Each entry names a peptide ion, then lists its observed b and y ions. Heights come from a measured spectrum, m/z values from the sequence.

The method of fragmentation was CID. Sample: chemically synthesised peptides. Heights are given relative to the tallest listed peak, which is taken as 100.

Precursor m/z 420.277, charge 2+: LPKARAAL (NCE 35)
363.7347: 100.0 <y7 2+>, 315.2083: 35.0 <y6 2+>, 629.4093: 19.0 <y6>, 501.3144: 18.0 <y5>, 354.7294: 6.0 <b7 2+>, 726.4621: 6.0 <y7>, 211.1441: 4.0 <b2>, 339.2391: 2.0 <b3>
430.2773: 2.0 <y4>

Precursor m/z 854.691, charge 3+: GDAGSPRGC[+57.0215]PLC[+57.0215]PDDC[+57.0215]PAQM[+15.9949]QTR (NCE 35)
667.7768: 100.0 <y11 2+>, 1334.5464: 52.0 <y11>, 614.7635: 50.0 <b12 2+>, 747.7921: 48.0 <y12 2+>, 1228.5198: 36.0 <b12>, 847.4091: 31.0 <y7>, 1068.4891: 28.0 <b11>, 1087.9635: 21.0 <y18 2+>
1007.4397: 20.0 <y8>, 551.2606: 12.0 <y4>, 778.3168: 12.0 <b15 2+>, 424.2082: 11.0 <y7 2+>, 1006.4064: 11.0 <b19 2+>, 942.3771: 10.0 <b18 2+>, 504.2235: 8.0 <y8 2+>, 750.3563: 8.0 <y6>
679.3192: 7.0 <y5>, 698.3217: 7.0 <b8>, 1079.9241: 7.0 <b20 2+>, 1122.4667: 7.0 <y9>, 1159.9904: 6.0 <y20 2+>, 1194.4772: 6.0 <b22 2+>, 1195.5089: 6.0 <y21 2+>, 404.2252: 5.0 <y3>
534.7482: 5.0 <b11 2+>, 858.3523: 4.0 <b9>, 1131.4796: 4.0 <y19 2+>, 1143.9534: 4.0 <b21 2+>, 1494.5770: 4.0 <y12>, 388.1463: 3.0 <b5>, 720.8033: 3.0 <b14 2+>, 1555.6263: 3.0 <b15>
1715.6571: 3.0 <b16>, 276.1666: 2.0 <y2>, 561.7369: 2.0 <y9 2+>, 641.3002: 2.0 <b7>, 663.2899: 2.0 <b13 2+>, 804.3342: 2.0 <y13 2+>, 961.3866: 2.0 <y16 2+>, 1440.5995: 2.0 <b14>
1237.4937: 1.0 <y10>

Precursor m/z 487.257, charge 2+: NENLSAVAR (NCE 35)
730.4206: 100.0 <y7>, 503.2936: 85.0 <y5>, 471.2198: 46.0 <b4>, 244.0928: 40.0 <b2>, 616.3777: 31.0 <y6>, 416.2616: 23.0 <y4>, 246.1561: 21.0 <y2>, 345.2245: 16.0 <y3>
358.1357: 15.0 <b3>, 430.2352: 8.0 <y8 2+>, 558.2518: 8.0 <b5>, 728.3574: 7.0 <b7>, 175.1190: 5.0 <y1>, 629.2889: 4.0 <b6>, 799.3945: 3.0 <b8>, 365.7140: 1.0 <y7 2+>

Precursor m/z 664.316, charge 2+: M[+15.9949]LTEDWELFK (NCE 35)
1067.5044: 100.0 <y8>, 966.4567: 43.0 <y7>, 261.1267: 30.0 <b2>, 837.4141: 26.0 <y6>, 722.3872: 19.0 <y5>, 536.3079: 16.0 <y4>, 294.1812: 12.0 <y2>, 407.2653: 12.0 <y3>
606.2440: 10.0 <b5>, 1181.5183: 10.0 <b9>, 362.1744: 9.0 <b3>, 1034.4500: 9.0 <b8>, 921.3658: 6.0 <b7>, 1180.5885: 5.0 <y9>, 491.2170: 4.0 <b4>, 534.2559: 3.0 <y8 2+>
792.3232: 3.0 <b6>

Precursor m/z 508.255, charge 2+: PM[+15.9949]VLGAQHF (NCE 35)
425.7156: 100.0 <b8 2+>, 771.4148: 59.0 <y7>, 559.2623: 51.0 <y5>, 245.0954: 48.0 <b2>, 672.3464: 44.0 <y6>, 713.3651: 36.0 <b7>, 344.1638: 35.0 <b3>, 457.2479: 31.0 <b4>
303.1452: 29.0 <y2>, 585.3065: 10.0 <b6>, 280.1348: 9.0 <y5 2+>, 502.2408: 9.0 <y4>, 166.0863: 8.0 <y1>, 850.4240: 7.0 <b8>, 918.4502: 7.0 <y8>, 431.2037: 6.0 <y3>
459.7287: 6.0 <y8 2+>, 336.6768: 2.0 <y6 2+>, 386.2110: 2.0 <y7 2+>

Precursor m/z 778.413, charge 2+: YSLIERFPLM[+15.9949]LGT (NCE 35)
718.8840: 100.0 <b12 2+>, 690.3732: 67.0 <b11 2+>, 909.4828: 56.0 <b7>, 647.3433: 39.0 <y6>, 633.8312: 37.0 <b10 2+>, 762.4145: 23.0 <b6>, 1266.6552: 22.0 <b10>, 1079.5554: 21.0 <y9>
794.4117: 18.0 <y7>, 1119.6198: 15.0 <b9>, 950.5128: 13.0 <y8>, 653.3654: 7.0 <y11 2+>, 1192.6394: 6.0 <y10>, 477.2708: 4.0 <b4>, 606.3134: 4.0 <b5>, 364.1867: 3.0 <b3>
437.2065: 3.0 <y4>, 560.3135: 3.0 <b9 2+>, 1006.5356: 3.0 <b8>, 1379.7391: 3.0 <b11>, 290.1711: 2.0 <y3>, 696.8814: 2.0 <y12 2+>, 596.8234: 1.0 <y10 2+>, 1305.7235: 1.0 <y11>

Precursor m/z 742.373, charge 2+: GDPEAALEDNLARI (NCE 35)
676.8257: 100.0 <b13 2+>, 713.8622: 81.0 <y13 2+>, 830.4366: 58.0 <y7>, 943.5208: 56.0 <y8>, 1014.5579: 46.0 <y9>, 701.3940: 31.0 <y6>, 586.3671: 30.0 <y5>, 654.3093: 24.0 <b7>
1085.5950: 23.0 <y10>, 270.1085: 19.0 <b3>, 898.3788: 17.0 <b9>, 541.2253: 15.0 <b6>, 399.1510: 13.0 <b4>, 783.3519: 10.0 <b8>, 359.2401: 9.0 <y3>, 470.1881: 9.0 <b5>
472.3242: 8.0 <y4>, 1012.4218: 8.0 <b10>, 288.2030: 7.0 <y2>, 607.8224: 7.0 <y11 2+>, 1214.6376: 7.0 <y11>, 543.3011: 6.0 <y10 2+>, 1125.5059: 6.0 <b11>, 1196.5430: 5.0 <b12>
415.7220: 3.0 <y7 2+>, 656.3488: 3.0 <y12 2+>, 507.7826: 2.0 <y9 2+>

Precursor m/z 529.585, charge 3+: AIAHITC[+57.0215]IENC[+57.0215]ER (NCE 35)
505.2604: 100.0 <b9 2+>, 578.2351: 88.0 <y4>, 707.2777: 75.0 <y5>, 440.7391: 57.0 <b8 2+>, 767.3868: 37.0 <b7>, 701.8137: 34.0 <y11 2+>, 880.4709: 24.0 <b8>, 464.1922: 19.0 <y3>
384.1971: 18.0 <b7 2+>, 562.2819: 18.0 <b10 2+>, 410.6845: 15.0 <y6 2+>, 607.3562: 12.0 <b6>, 820.3618: 12.0 <y6>, 354.1425: 11.0 <y5 2+>, 642.2972: 11.0 <b11 2+>, 304.1616: 10.0 <y2>
490.6999: 9.0 <y7 2+>, 289.6212: 8.0 <y4 2+>, 1009.5135: 7.0 <b9>, 506.3085: 5.0 <b5>, 175.1190: 3.0 <y1>, 185.1284: 3.0 <b2>, 541.2237: 2.0 <y8 2+>, 666.2952: 2.0 <y10 2+>

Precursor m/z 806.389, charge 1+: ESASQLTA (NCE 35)
616.2937: 100.0 <b6>, 717.3414: 96.0 <b7>, 503.2096: 18.0 <b5>, 590.3144: 10.0 <y6>, 288.1190: 6.0 <b3>, 519.2773: 5.0 <y5>, 432.2453: 3.0 <y4>, 375.1510: 2.0 <b4>
677.3464: 1.0 <y7>

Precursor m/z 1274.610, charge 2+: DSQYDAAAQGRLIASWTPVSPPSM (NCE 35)
1834.8718: 100.0 <b17>, 714.3491: 85.0 <y7>, 431.1959: 75.0 <y4>, 1389.6757: 67.0 <b13>, 1733.8242: 67.0 <b16>, 1460.7129: 60.0 <b14>, 815.3968: 48.0 <y8>, 1159.5452: 47.0 <y11>
518.2279: 34.0 <y5>, 1088.5081: 32.0 <y10>, 1547.7449: 27.0 <b15>, 1001.4761: 20.0 <y9>, 1200.0850: 17.0 <b23 2+>, 1598.8359: 16.0 <y15>, 1109.5516: 11.0 <y21 2+>, 1163.5076: 8.0 <b11>
1108.0426: 7.0 <b21 2+>, 1217.0970: 7.0 <y23 2+>, 1726.8945: 7.0 <y16>, 680.2522: 5.0 <b6>, 822.3264: 5.0 <b8>, 899.4694: 5.0 <y17 2+>, 970.5065: 5.0 <y19 2+>, 1059.5161: 5.0 <b20 2+>
1797.9316: 5.0 <y17>, 950.3850: 4.0 <b9>, 966.4659: 4.0 <b18 2+>, 1007.4065: 4.0 <b10>, 638.7994: 3.0 <b12 2+>, 751.2893: 3.0 <b7>, 1016.0002: 3.0 <b19 2+>, 1156.5690: 3.0 <b22 2+>
1173.5809: 3.0 <y22 2+>, 1385.7134: 3.0 <y13>, 1541.8145: 3.0 <y14>, 1868.9688: 3.0 <y18>, 695.3415: 2.0 <b13 2+>, 799.9216: 2.0 <y15 2+>, 863.9509: 2.0 <y16 2+>, 917.9396: 2.0 <b17 2+>
1940.0059: 2.0 <y19>, 494.1881: 1.0 <b4>, 609.2151: 1.0 <b5>, 730.8600: 1.0 <b14 2+>, 771.4109: 1.0 <y14 2+>, 774.3761: 1.0 <b15 2+>, 867.4157: 1.0 <b16 2+>, 934.9880: 1.0 <y18 2+>

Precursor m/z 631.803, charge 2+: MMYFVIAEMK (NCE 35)
1000.5172: 100.0 <y8>, 837.4539: 37.0 <y7>, 690.3855: 26.0 <y6>, 591.3171: 25.0 <y5>, 263.0883: 20.0 <b2>, 478.2330: 20.0 <y4>, 426.1516: 15.0 <b3>, 856.4096: 14.0 <b7>
672.2884: 13.0 <b5>, 407.1959: 12.0 <y3>, 785.3724: 12.0 <b6>, 1131.5577: 10.0 <y9>, 573.2200: 9.0 <b4>, 500.7622: 7.0 <y8 2+>, 278.1533: 5.0 <y2>, 985.4521: 5.0 <b8>
1116.4927: 4.0 <b9>, 566.2825: 2.0 <y9 2+>

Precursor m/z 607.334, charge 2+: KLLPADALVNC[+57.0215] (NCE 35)
921.5768: 100.0 <b9>, 859.3978: 90.0 <y8>, 355.2704: 56.0 <b3>, 293.0914: 51.0 <y2>, 822.5084: 31.0 <b8>, 1035.6198: 29.0 <b10>, 392.1598: 22.0 <y3>, 709.4243: 17.0 <b7>
505.2439: 15.0 <y4>, 576.2810: 11.0 <y5>, 638.3872: 10.0 <b6>, 523.3602: 7.0 <b5>, 179.0485: 6.0 <y1>, 972.4819: 6.0 <y9>, 242.1863: 4.0 <b2>, 691.3079: 4.0 <y6>
461.2920: 3.0 <b9 2+>, 319.6972: 2.0 <b6 2+>, 452.3231: 2.0 <b4>, 518.3135: 2.0 <b10 2+>, 762.3451: 1.0 <y7>

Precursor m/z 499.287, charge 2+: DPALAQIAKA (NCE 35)
780.4250: 100.0 <b8>, 601.3668: 70.0 <y6>, 454.7636: 59.0 <b9 2+>, 284.1241: 33.0 <b3>, 397.2082: 30.0 <b4>, 714.4509: 25.0 <y7>, 468.2453: 22.0 <b5>, 709.3879: 22.0 <b7>
218.1499: 19.0 <y2>, 530.3297: 15.0 <y5>, 441.7740: 12.0 <y9 2+>, 785.4880: 11.0 <y8>, 596.3038: 10.0 <b6>, 402.2711: 9.0 <y4>, 213.0870: 8.0 <b2>, 289.1870: 8.0 <y3>
265.6685: 4.0 <y5 2+>, 393.2476: 4.0 <y8 2+>, 908.5200: 3.0 <b9>